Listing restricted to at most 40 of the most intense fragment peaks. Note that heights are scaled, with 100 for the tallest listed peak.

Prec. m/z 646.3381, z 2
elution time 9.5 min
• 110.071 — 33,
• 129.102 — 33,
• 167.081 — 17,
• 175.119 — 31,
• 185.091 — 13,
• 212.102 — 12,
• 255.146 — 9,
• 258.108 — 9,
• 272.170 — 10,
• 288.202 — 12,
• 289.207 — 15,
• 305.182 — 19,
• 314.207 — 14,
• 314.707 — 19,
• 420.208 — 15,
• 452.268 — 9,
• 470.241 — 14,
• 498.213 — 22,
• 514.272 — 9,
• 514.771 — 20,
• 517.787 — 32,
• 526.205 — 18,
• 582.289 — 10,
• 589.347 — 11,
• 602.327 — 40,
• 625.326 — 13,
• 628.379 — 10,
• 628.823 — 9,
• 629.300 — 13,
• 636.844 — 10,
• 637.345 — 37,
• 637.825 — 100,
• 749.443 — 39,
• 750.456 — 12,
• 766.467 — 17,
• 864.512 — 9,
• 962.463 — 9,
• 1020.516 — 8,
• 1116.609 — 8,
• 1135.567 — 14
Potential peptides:
#1 GAEMHPQRIPR (very high)
Modified residues: none
Precursor error: +0.1 ppm
Intensity explained: 45%
Neutral mass: 1290.662 Da
Fragment ions: 637.83: parent-17^2; 749.44: y6-17; 110.07: imm. H; 517.79: y8^2; 175.12: y1; 498.21: a5; 526.21: b5; 766.47: y6; 272.17: y2; 258.11: b3; 452.27: y7^2; 255.15: y2-17; 1020.52: b9

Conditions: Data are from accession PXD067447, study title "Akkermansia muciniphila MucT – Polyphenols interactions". Derived from Akkermansia muciniphila ATCC BAA-835. Sample conditions: strain: MucT (ATCC BAA-835); material: cells; medium: basal medium; treatment: vehicle control; time: 12 h. Protease for the digest: trypsin. Instrument = Orbitrap Exploris 480; fragmentation = HCD.